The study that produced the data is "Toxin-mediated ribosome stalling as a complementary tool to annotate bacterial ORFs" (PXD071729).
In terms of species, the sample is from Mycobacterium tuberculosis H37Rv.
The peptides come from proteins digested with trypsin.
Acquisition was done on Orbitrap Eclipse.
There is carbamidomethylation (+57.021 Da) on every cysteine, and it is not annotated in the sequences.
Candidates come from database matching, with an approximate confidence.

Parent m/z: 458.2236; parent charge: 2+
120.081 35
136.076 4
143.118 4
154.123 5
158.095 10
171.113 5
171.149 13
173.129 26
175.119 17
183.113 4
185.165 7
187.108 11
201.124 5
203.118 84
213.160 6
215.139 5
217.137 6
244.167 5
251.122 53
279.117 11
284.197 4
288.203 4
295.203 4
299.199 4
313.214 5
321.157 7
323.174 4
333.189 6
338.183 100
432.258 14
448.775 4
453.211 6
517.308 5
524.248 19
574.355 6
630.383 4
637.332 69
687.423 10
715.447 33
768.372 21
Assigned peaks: {"y1 +R": 175.119, "y2 +Y": 338.183, "y3 +D": 453.211, "y4 +A": 524.248, "y5 +L": 637.332, "y6 +M": 768.372, "b2 +FM": 279.117, "y1-NH3": 158.095, "y2-NH3": 321.157, "a2": 251.122, "immonium F": 120.081, "immonium Y": 136.076}
Ranking:
- FMLADYR | 0.99
Protein: ESX-1 secretion system protein EccCb1 (eccCb1, P9WNB1); Position in protein: 404-410; Organism: Mycobacterium tuberculosis; Measured neutral mass: 914.433 Da; Order not shown by the fragments: none